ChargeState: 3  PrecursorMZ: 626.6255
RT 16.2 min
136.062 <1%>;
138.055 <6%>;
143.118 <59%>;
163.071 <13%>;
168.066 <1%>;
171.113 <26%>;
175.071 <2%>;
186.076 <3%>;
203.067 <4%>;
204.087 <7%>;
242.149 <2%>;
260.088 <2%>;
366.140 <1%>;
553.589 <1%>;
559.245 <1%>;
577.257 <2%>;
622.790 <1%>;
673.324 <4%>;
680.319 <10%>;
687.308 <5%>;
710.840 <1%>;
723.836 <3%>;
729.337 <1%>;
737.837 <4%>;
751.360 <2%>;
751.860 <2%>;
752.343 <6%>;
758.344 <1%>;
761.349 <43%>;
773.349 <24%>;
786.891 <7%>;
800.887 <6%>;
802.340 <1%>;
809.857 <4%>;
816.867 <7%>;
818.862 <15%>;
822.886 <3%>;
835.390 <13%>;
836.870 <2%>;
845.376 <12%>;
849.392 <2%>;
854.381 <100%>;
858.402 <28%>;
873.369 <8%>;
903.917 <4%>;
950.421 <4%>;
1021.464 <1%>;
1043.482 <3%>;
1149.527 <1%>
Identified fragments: y2 = 163.07, y9 = 835.39, y10 = 950.42, y11 = 1021.46, y15^2 = 761.35, y16^2 = 818.86, y17^2 = 854.38, y18^2 = 903.92, b2 = 171.11, b3 = 242.15, b10 = 1043.48, b15^2 = 751.36, b16^2 = 800.89, b17^2 = 858.40, y3-H2O = 260.09, y7-H2O = 673.32, y15-H2O^2 = 752.34, y16-H2O^2 = 809.86, y17-H2O^2 = 845.38, b17-H2O^2 = 849.39, a2 = 143.12, internal-DS-CO = 175.07, internal-DS = 203.07, b15^2+i = 751.86
Top candidate: AVADTRDQADGSRASVDSG
How sure: high
Chemical formula: C72H120N26O33
Explained intensity: 78%
Protein: Polymeric immunoglobulin receptor (PIGR, P01833)
Organism: Homo sapiens
Order not fixed by the main ion series: T5-Q8, G11-S15, S18-G19

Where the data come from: The analysed material came from Homo sapiens. Sample details: material: breast milk. Fragmentation mode: HCD.